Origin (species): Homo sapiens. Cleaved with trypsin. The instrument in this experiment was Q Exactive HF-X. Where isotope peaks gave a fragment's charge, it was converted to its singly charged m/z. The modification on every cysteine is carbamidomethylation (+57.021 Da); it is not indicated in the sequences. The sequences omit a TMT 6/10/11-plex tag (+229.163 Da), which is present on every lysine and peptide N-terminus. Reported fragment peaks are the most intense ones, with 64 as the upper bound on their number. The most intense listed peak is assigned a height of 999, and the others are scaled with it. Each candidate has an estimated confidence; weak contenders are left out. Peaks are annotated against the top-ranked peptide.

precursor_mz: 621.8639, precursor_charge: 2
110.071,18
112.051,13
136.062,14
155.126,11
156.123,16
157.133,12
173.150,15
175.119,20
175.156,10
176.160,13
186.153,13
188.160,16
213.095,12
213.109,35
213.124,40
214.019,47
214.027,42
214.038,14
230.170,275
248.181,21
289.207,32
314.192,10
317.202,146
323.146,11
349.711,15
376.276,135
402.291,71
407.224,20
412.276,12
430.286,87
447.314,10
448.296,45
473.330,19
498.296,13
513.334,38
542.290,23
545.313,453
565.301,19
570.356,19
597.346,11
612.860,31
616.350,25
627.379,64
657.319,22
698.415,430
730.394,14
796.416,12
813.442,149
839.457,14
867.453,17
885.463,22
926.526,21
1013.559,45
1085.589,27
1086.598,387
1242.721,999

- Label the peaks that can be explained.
  376.28 → y1 +K
513.33 → y2 +H
570.36 → y3 +G
627.38 → y4 +G
314.19 → y4++
698.42 → y5 +A
349.71 → y5++
813.44 → y6 +N[Deamidated]
407.22 → y6++
926.53 → y7 +I
317.20 → b1 +S
430.29 → b2 +I
545.31 → b3 +N[Deamidated]
616.35 → b4 +A
730.39 → b6 +GG
867.45 → b7 +H
796.42 → y6-NH3
412.28 → b2-H2O
289.21 → a1
402.29 → a2
839.46 → a7
612.86 → parent-H2O++
1242.72 → parent
323.15 → AGGH internal
110.07 → immonium H
230.17 → cleaved tag

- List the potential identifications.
  1. SIN[Deamidated]AGGHK (secure, 99%)